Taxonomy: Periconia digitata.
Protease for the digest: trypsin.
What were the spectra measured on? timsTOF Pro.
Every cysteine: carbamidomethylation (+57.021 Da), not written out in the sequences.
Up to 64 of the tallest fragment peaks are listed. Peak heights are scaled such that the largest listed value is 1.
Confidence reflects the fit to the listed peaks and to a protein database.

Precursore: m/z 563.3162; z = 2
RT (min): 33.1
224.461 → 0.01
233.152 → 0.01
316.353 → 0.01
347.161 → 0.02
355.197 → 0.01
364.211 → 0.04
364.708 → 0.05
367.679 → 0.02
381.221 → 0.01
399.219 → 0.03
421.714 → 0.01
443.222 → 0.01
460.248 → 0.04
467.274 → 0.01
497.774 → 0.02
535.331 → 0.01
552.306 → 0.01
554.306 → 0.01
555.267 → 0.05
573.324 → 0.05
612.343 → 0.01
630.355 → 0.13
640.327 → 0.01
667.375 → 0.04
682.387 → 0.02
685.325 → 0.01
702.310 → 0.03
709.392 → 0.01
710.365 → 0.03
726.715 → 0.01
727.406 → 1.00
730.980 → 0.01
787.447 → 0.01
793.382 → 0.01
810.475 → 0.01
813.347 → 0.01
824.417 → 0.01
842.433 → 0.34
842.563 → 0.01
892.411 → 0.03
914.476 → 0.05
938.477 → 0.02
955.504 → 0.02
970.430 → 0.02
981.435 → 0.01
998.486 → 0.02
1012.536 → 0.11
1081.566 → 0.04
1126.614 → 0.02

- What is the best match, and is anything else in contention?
    LGIDPGILDGR (prob. 0.99)

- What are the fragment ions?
  * 347.161 = y_3
* 460.248 = y_4
* 573.324 = y_5
* 630.355 = y_6
* 727.406 = y_7
* 364.211 = y_7^2
* 842.433 = y_8
* 421.714 = y_8^2
* 955.504 = y_9
* 1012.536 = y_10
* 399.219 = b_4
* 443.222 = y_4-17
* 612.343 = y_6-18
* 709.392 = y_7-18
* 710.365 = y_7-17
* 355.197 = y_7-18^2
* 824.417 = y_8-18
* 938.477 = y_9-17
* 497.774 = y_10-18^2
* 554.306 = precursor-18^2

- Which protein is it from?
  Exocyst complex component Sec3 PIP2-binding N-terminal domain-containing protein (PDIGIT_LOCUS3819, A0A9W4U846), residues 981 to 991.

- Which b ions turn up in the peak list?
  b4.

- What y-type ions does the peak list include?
  y3, y4, y5, y6, y7, y8, y9 and y10.

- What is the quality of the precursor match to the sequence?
  m/z (calc) = 563.3168; error = -1.0 ppm.